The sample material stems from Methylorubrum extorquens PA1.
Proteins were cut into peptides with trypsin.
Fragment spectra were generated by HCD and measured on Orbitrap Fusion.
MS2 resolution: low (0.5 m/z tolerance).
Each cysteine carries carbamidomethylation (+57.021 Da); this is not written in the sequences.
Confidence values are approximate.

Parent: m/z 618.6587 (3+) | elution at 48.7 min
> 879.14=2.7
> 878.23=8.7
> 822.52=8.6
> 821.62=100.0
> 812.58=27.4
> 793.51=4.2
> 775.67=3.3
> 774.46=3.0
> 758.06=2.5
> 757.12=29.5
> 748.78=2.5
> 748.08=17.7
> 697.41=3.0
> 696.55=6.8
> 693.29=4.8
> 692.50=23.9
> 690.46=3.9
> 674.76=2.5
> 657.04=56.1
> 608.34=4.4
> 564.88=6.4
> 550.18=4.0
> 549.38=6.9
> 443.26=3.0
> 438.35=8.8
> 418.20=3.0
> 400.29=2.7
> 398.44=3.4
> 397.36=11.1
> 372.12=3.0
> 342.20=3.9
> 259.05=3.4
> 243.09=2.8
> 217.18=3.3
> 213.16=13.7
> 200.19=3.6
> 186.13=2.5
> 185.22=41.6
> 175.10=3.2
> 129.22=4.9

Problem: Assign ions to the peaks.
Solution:
175.10,y(1)
185.22,a(2)
213.16,b(2)
342.20,b(3)
438.35,y(11)³⁺
564.88,y(9)²⁺
608.34,y(10)²⁺
657.04,y(11)²⁺
690.46,y(5)
692.50,y(12)²⁺
748.08,y(13)-H2O²⁺
757.12,y(13)²⁺
812.58,y(14)-H2O²⁺
821.62,y(14)²⁺
878.23,y(15)²⁺

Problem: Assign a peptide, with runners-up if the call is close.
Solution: VIEEAPSPLLDEETRR - confident

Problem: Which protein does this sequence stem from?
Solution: propionyl-CoA carboxylase (KEC54_16665, A0AAX3W9I0), residues 238 to 253; number of other genes with the same peptide: 1.

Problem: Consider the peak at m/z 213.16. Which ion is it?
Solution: Peak at m/z 213.16, assigned b(2): the first 2 residues (VI), charge 1+.

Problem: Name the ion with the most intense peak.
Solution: The m/z 821.62 peak is y(14)²⁺, meaning the last 14 residues (EEAPSPLLDEETRR), charge 2+.